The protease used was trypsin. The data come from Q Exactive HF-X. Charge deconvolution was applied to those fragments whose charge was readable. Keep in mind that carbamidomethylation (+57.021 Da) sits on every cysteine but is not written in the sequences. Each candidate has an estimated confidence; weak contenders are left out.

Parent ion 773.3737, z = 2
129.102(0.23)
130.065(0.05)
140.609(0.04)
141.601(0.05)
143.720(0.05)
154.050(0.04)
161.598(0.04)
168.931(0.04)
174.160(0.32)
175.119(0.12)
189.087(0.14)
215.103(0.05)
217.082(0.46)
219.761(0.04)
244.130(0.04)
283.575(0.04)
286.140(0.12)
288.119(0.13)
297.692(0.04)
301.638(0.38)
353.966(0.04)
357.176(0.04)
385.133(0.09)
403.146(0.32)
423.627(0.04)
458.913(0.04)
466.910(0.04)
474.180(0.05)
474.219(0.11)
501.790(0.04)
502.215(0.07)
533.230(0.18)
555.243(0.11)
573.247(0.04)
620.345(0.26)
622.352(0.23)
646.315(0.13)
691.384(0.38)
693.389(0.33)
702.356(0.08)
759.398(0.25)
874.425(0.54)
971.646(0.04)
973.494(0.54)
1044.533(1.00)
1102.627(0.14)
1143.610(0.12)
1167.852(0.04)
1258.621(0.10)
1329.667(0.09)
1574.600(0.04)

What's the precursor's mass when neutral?
A neutral mass of 1544.733 Da follows from (m/z − 1.00728) × 2.

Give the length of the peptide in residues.
A total of 14 residues.

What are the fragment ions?
175.119 y1, 533.230 y4, 646.315 y5, 759.398 y6, 874.425 y7, 973.494 y8, 1044.533 y9, 1143.610 y10, 1258.621 y11, 1329.667 y12, 217.082 b2, 288.119 b3, 403.146 b4, 502.215 b5, 573.247 b6, 385.133 b4-H2O, 555.243 b6-H2O, 189.087 a2, 474.219 a5, 215.103 DV internal, 286.140 ADV internal, 357.176 INE internal

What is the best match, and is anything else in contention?
SEADVAVDLINEDR (prob. 99%)